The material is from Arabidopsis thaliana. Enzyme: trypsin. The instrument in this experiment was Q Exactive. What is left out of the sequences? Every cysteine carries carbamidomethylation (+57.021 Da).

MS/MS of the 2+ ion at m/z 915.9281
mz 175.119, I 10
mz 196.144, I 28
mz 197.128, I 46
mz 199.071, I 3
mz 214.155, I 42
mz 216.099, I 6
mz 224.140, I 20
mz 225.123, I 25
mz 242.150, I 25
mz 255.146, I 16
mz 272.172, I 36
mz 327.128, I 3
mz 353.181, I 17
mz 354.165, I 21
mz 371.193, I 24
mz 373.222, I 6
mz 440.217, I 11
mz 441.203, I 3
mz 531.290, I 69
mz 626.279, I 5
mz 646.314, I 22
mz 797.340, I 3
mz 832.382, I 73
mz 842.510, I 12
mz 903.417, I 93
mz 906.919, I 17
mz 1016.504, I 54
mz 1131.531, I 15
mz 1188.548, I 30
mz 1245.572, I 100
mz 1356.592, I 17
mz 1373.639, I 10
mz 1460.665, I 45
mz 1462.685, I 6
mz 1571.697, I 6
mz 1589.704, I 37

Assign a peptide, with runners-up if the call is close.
{"QLESQGGDIAGEDSATPR": "99%"}

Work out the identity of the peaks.
1245.572 y13
903.417 y9
832.382 y8
531.290 y5
1016.504 y10
1460.665 y15
214.155 a2
1589.704 y16
272.172 y2
1188.548 y12
242.150 b2
225.123 b2-NH3
371.193 b3
646.314 y6
354.165 b3-NH3
224.140 b2-H2O
353.181 b3-H2O
906.919 precursor-H2O 2+
1356.592 y14-NH3
255.146 y2-NH3
1131.531 y11
440.217 b4-H2O
175.119 y1
1373.639 y14
216.099 int SQ
1571.697 y16-H2O
373.222 y3
626.279 b6-NH3
797.340 b8-H2O
441.203 b4-NH3